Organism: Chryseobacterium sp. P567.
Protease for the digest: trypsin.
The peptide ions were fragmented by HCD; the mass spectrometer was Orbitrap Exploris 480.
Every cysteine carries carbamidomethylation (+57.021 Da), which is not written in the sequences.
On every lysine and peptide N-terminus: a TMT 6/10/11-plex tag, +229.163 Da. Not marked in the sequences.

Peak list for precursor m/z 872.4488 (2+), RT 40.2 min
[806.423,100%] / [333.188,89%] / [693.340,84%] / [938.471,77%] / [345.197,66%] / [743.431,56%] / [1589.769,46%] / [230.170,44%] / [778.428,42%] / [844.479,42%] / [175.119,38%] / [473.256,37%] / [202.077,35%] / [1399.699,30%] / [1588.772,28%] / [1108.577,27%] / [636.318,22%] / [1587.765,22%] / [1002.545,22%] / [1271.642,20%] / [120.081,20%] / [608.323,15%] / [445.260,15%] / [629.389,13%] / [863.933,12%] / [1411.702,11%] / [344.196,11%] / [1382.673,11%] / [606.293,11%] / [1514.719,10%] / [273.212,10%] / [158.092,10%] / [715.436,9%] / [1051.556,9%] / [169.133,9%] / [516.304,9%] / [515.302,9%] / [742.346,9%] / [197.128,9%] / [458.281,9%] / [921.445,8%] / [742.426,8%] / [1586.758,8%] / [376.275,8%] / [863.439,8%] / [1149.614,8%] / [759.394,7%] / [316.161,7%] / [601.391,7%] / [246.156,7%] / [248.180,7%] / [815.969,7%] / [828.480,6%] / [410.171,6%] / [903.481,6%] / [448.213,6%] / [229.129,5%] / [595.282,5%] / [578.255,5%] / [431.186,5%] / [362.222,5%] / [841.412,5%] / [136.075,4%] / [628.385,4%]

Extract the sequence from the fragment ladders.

A neutral mass of 1742.883 Da follows from the precursor at m/z 872.4488 with charge 2+.

With water plus a proton (19.018) as the starting point, the y ladder from the C-terminus reads:
y1 175.119: +156.101 = R
y2 246.156: +71.037 = A
y3 333.188: +87.032 = S
y4 448.213: +115.025 = D
y5 595.282: +147.069 = F
y6 742.346: +147.064 = F
y7 841.412: +99.066 = V
y8 938.471: +97.059 = P
y9 1051.556: +113.085 = L/I
y10 1108.577: +57.021 = G
y11 1271.642: +163.065 = Y
y12 1399.699: +128.057 = Q
Gap between the last y ion and the whole peptide (MH+): 344.19 = D with the terminal +229.16

Here is the b series, read from the N-terminus and starting from a proton (1.007):
b1 345.197: +344.190 = D with the terminal +229.16
b2 473.256: +128.059 = Q
b3 636.318: +163.062 = Y
b4 693.340: +57.022 = G
b5 806.423: +113.083 = L/I
b6 903.481: +97.058 = P
b7 1002.545: +99.064 = V
b8 1149.614: +147.069 = F
b10 1411.702: +262.088 = a gap, perhaps D + F, or M + M
Difference between MH+ less water and the last b ion: 314.18 = a gap of unknown composition

Match: DQYGIPVFFDSAR, calculated mass 1742.883 Da. Note that the steps do not separate L from I.

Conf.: 99%
Fragment assignments: 175.119 y1 +R | 246.156 y2 +A | 333.188 y3 +S | 448.213 y4 +D | 595.282 y5 +F | 742.346 y6 +F | 841.412 y7 +V | 938.471 y8 +P | 1051.556 y9 +I | 1108.577 y10 +G | 1271.642 y11 +Y | 1399.699 y12 +Q | 345.197 b1 +D | 473.256 b2 +Q | 636.318 b3 +Y | 693.340 b4 +G | 806.423 b5 +I | 903.481 b6 +P | 1002.545 b7 +V | 1149.614 b8 +F | 1411.702 b10 +FD | 158.092 y1-17 | 229.129 y2-17 | 316.161 y3-17 | 431.186 y4-17 | 578.255 y5-17 | 921.445 y8-17 | 1382.673 y12-17 | 445.260 a2 | 608.323 a3 | 778.428 a5 | 863.439 precursor-18^2 | 863.933 precursor-17^2 | 169.133 internal-PV-28 | 197.128 internal-PV | 344.196 internal-PVF | 410.171 internal-FFD | 606.293 internal-PVFFD | 120.081 immonium F | 136.075 immonium Y | 230.170 tag ion